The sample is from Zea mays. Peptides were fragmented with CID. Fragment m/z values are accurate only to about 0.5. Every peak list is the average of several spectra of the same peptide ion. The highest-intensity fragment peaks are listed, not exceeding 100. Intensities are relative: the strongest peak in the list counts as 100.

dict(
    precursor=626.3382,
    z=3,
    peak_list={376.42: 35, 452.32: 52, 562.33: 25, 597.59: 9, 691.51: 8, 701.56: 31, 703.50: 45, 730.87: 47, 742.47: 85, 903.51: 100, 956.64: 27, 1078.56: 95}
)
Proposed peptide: (tmt)-M(ox)GQIEVLTGTQGEIR
Confidence: possible, 60%
Competing matches: something unlisted (possible, 40%)
Matched peaks: y6 703.50; b3 562.33; b6 903.51; b6^2 452.32; b12^2 730.87; y9-18 956.64